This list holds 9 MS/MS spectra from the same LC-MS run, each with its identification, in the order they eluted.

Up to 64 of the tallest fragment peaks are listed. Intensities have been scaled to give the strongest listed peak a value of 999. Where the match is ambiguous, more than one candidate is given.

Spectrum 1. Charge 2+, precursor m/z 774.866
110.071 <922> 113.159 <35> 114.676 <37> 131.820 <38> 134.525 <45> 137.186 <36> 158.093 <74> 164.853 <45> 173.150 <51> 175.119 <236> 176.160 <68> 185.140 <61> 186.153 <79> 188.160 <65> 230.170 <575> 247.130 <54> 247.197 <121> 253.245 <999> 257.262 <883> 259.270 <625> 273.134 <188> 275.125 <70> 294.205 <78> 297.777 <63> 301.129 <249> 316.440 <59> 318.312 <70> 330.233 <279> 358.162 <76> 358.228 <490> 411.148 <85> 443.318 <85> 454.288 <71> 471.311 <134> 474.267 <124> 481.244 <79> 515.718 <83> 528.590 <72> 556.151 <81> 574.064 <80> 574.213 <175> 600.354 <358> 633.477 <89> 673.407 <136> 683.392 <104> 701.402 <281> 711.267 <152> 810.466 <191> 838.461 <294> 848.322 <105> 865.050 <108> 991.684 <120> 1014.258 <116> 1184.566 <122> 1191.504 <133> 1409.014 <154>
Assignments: 175.119 = y1, 411.148 = y3, 574.213 = y4, 711.267 = y5, 848.322 = y6, 1191.504 = y9, 358.228 = b1, 471.311 = b2, 600.354 = b3, 701.402 = b4, 838.461 = b5, 158.093 = y1-NH3, 454.288 = b2-NH3, 683.392 = b4-H2O, 330.233 = a1, 443.318 = a2, 673.407 = a4, 810.466 = a5, 481.244 = int(IETH), 110.071 = immonium H, 230.170 = cleaved tag
Candidate: [+229.1629]-QIETHHYC[+45.9877]SR [90%]

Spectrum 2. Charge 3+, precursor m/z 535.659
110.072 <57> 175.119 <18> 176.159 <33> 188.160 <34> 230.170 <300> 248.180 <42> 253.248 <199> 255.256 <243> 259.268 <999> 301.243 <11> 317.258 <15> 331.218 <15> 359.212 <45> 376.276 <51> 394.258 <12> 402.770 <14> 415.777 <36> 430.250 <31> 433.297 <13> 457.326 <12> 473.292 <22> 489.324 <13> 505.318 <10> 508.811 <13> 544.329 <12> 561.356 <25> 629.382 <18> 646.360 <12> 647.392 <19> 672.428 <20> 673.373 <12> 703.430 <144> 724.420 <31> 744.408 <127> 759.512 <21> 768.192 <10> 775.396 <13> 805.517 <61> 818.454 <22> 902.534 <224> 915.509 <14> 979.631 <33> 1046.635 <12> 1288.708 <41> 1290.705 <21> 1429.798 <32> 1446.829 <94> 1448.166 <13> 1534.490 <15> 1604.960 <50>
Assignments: 376.276 = y1, 561.356 = y3, 703.430 = y5, 818.454 = y6, 359.212 = b1, 430.250 = b2, 394.258 = b3²⁺, 902.534 = b4, 473.292 = y2-NH3, 544.329 = y3-NH3, 331.218 = a1, 759.512 = a3, 1604.960 = parent, 230.170 = cleaved tag
Candidate: (tmt)-EAK(tmt)DAAANK(tmt) [99%]

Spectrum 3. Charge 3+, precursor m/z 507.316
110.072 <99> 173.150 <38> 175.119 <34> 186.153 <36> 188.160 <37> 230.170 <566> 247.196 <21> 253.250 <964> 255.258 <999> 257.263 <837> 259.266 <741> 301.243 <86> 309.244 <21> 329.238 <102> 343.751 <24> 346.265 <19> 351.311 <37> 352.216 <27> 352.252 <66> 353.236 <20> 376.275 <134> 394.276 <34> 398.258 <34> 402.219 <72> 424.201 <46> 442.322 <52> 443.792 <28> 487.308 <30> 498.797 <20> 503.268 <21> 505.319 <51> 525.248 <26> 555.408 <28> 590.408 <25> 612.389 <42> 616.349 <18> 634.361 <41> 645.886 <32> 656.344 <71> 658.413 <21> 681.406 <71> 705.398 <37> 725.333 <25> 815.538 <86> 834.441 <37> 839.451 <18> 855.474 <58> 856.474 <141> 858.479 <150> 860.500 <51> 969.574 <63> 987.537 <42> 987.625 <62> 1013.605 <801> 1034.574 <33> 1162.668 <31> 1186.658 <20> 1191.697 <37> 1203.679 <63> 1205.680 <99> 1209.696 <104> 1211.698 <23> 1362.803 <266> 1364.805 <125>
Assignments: 376.275 = y1, 505.319 = y2, 634.361 = y3, 705.398 = y4, 834.441 = y5, 1191.697 = y6, 329.238 = b1, 343.751 = b2²⁺, 815.538 = b3, 443.792 = b4²⁺, 487.308 = y2-H2O, 616.349 = y3-H2O, 301.243 = a1, 230.170 = cleaved tag
Candidate: (tmt)-VK(tmt)EAEEK(tmt) [90%]

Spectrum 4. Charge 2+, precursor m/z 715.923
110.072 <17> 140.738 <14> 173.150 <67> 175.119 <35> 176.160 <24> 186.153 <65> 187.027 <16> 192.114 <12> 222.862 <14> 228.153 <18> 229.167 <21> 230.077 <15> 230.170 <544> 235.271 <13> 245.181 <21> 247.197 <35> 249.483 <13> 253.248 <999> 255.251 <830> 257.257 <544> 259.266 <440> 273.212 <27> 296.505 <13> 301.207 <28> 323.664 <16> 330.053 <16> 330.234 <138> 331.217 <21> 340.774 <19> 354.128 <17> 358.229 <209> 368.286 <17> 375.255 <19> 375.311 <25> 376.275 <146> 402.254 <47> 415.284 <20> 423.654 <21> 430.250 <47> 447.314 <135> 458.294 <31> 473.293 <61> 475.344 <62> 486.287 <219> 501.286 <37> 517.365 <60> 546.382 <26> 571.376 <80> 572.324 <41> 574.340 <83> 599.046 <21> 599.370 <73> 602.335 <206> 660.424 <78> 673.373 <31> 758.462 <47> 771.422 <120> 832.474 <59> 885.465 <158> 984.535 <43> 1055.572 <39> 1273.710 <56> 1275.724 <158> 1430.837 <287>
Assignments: 376.275 = y1, 447.314 = y2, 546.382 = y3, 660.424 = y4, 832.474 = y6, 358.229 = b1, 486.287 = b2, 599.370 = b3, 771.422 = b5, 885.465 = b6, 984.535 = b7, 1055.572 = b8, 330.234 = a1, 458.294 = a2, 571.376 = a3, 1430.837 = parent, 230.170 = cleaved tag
Candidate: (tmt)-QQLGDNVAK(tmt) [99%]

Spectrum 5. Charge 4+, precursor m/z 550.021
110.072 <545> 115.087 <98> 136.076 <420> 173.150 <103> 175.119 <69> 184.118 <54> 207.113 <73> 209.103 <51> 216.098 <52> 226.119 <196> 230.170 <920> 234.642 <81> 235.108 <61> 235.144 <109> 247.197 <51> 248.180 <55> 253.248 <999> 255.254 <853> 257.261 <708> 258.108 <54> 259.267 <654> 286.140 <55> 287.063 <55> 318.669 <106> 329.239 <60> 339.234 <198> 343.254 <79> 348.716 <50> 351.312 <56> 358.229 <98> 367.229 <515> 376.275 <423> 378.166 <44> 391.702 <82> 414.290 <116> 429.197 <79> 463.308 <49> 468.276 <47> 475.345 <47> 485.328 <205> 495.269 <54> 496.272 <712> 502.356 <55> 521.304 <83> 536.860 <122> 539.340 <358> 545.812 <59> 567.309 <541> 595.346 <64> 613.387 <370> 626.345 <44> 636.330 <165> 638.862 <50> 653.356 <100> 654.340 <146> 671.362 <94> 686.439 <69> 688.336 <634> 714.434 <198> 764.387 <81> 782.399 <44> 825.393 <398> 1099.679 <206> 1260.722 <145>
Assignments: 376.275 = y1, 539.340 = y2, 688.336 = y3, 825.393 = y4, 367.229 = b1, 184.118 = b1²⁺, 496.272 = b2, 567.309 = b3, 654.340 = b4, 782.399 = b5, 391.702 = b5²⁺, 636.330 = b4-H2O, 318.669 = b4-H2O²⁺, 764.387 = b5-H2O, 339.234 = a1, 468.276 = a2, 626.345 = a4, 207.113 = int(AY-CO), 209.103 = int(AH), 216.098 = int(SQ), 235.108 = int(AY), 258.108 = int(DAA), 286.140 = int(VDA), 287.063 = int(HC[+45.9877]), 378.166 = int(YVD), 110.072 = immonium H, 136.076 = immonium Y, 230.170 = cleaved tag
Candidate: [+229.1629]-HEASQAYVDAAHC[+45.9877]YK[+229.1629] [90%]

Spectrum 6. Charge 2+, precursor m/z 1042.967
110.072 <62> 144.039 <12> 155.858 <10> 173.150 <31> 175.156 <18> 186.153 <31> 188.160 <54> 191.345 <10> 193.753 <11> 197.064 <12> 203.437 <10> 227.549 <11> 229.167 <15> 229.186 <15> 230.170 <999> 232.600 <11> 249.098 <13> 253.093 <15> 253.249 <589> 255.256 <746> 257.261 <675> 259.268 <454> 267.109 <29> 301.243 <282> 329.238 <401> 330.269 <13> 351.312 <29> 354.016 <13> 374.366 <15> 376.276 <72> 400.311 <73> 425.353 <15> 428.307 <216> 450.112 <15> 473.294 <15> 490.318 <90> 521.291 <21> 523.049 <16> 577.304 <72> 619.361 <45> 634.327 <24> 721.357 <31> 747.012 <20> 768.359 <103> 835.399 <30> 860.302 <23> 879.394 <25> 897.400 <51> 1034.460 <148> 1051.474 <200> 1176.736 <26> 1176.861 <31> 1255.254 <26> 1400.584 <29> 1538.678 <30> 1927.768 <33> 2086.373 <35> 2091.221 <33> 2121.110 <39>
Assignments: 376.276 = y1, 490.318 = y2, 619.361 = y3, 768.359 = y4, 897.400 = y5, 1034.460 = y6, 329.238 = b1, 428.307 = b2, 577.304 = b3, 634.327 = b4, 721.357 = b5, 835.399 = b6, 1051.474 = b8, 473.294 = y2-NH3, 879.394 = y5-H2O, 301.243 = a1, 400.311 = a2, 110.072 = immonium H, 230.170 = cleaved tag
Candidate: [+229.1629]-VVC[+45.9877]GSNTDHEC[+45.9877]ENK[+229.1629] [90%]

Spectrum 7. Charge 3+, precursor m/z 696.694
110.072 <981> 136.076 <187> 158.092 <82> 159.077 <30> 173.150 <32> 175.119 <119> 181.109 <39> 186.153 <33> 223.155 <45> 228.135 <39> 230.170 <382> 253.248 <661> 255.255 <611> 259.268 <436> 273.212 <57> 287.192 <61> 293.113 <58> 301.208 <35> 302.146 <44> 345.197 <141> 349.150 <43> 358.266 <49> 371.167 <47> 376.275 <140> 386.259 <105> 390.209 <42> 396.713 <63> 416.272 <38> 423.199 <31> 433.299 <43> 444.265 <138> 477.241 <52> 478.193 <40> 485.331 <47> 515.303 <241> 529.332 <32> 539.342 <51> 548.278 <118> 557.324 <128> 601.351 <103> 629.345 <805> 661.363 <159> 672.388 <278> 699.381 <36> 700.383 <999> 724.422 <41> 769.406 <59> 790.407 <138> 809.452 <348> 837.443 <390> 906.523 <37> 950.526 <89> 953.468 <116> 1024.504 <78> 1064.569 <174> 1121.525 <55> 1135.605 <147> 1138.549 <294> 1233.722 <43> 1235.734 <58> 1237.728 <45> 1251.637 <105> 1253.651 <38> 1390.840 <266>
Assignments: 175.119 = y1, 390.209 = y4, 477.241 = y5, 548.278 = y6, 661.363 = y7, 790.407 = y8, 953.468 = y9, 1024.504 = y10, 1138.549 = y11, 1251.637 = y12, 345.197 = b1, 444.265 = b2, 515.303 = b3, 629.345 = b4, 700.383 = b5, 837.443 = b6, 950.526 = b7, 1064.569 = b8, 1135.605 = b9, 158.092 = y1-NH3, 302.146 = y3-NH3, 1121.525 = y11-NH3, 416.272 = a2, 601.351 = a4, 672.388 = a5, 809.452 = a6, 159.077 = int(AS), 228.135 = int(IN), 293.113 = int(YE), 349.150 = int(NAY), 478.193 = int(NAYE), 110.072 = immonium H, 136.076 = immonium Y, 230.170 = cleaved tag
Candidate: (tmt)-DVANAHINAYEIASASGR [99%]

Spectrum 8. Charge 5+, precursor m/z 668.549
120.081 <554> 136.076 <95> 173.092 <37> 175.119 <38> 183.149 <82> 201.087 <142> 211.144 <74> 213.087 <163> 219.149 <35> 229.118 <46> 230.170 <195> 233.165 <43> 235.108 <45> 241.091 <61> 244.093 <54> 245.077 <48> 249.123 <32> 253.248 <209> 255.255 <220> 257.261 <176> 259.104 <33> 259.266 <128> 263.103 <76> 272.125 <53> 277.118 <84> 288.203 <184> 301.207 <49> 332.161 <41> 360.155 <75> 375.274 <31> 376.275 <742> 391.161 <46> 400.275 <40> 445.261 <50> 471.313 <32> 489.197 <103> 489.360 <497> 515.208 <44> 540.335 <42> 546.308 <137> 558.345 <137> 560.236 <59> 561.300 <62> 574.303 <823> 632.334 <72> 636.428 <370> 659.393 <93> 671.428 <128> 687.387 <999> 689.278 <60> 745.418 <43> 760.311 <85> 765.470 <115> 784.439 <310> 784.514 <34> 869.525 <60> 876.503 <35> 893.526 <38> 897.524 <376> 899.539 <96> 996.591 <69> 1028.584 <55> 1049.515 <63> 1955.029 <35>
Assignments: 376.275 = y1, 489.360 = y2, 636.428 = y3, 765.470 = y4, 893.526 = y5, 301.207 = b1, 445.261 = b3, 574.303 = b4, 687.387 = b5, 784.439 = b6, 897.524 = b7, 996.591 = b8, 876.503 = y5-NH3, 546.308 = a4, 659.393 = a5, 869.525 = a7, 173.092 = int(EA-CO), 183.149 = int(LP-CO), 201.087 = int(EA), 211.144 = int(LP), 213.087 = int(PD), 235.108 = int(DF-CO), 241.091 = int(GNS-H2O), 244.093 = int(DQ), 249.123 = int(FE-CO), 259.104 = int(GNS), 263.103 = int(DF), 272.125 = int(AEA), 277.118 = int(FE), 360.155 = int(PDF), 391.161 = int(FDQ), 489.197 = int(PDFE), 560.236 = int(PDFEA), 689.278 = int(PDFEAE), 120.081 = immonium F, 230.170 = cleaved tag
Candidate: (tmt)-ASGELPLVGNSAPDFEAEAVFDQEFIK(tmt) [90%]
Further peaks fit a co-eluting peptide: (tmt)-AVASLIDEYFSNGDVDLAASDLR, 4+, precursor 668.34. Ions: 175.119 = y1, 288.203 = y2, 400.275 = b2, 471.313 = b3, 558.345 = b4, 561.300 = y5, 632.334 = y6, 671.428 = b5, 745.418 = y7, 784.514 = b6, 899.539 = b7, 1028.584 = b8

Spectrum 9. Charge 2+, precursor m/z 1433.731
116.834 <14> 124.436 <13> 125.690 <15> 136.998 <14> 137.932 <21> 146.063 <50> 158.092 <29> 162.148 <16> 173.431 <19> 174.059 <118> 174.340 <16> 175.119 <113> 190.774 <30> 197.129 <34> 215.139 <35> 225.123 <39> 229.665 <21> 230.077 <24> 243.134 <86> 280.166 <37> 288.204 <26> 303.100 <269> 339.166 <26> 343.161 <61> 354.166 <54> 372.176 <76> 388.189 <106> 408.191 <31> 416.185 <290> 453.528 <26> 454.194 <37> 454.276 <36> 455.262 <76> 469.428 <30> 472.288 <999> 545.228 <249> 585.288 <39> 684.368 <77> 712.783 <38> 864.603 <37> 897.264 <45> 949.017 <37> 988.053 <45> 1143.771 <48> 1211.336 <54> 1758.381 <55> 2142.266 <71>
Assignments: 175.119 = y1, 288.204 = y2, 472.288 = y4, 684.368 = y6, 174.059 = b1, 303.100 = b2, 416.185 = b3, 545.228 = b4, 158.092 = y1-NH3, 454.276 = y4-H2O, 455.262 = y4-NH3, 146.063 = a1, 388.189 = a3, 215.139 = int(EI-CO), 225.123 = int(EI-H2O), 230.077 = int(ND), 243.134 = int(EI), 343.161 = int(LND), 354.166 = int(EIE-H2O), 372.176 = int(EIE)
Candidate: (ac)-MEIELNDLIADLQSLNQSLPDPSLR [90%]

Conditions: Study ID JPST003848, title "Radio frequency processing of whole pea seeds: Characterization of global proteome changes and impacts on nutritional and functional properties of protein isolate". The sample was prepared from Lathyrus oleraceus subsp. oleraceus. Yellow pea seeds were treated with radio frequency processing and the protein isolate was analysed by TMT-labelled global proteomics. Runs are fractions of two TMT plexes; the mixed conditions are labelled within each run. Experimental condition: material: seed protein isolate. The protease used was trypsin. The data come from Q Exactive.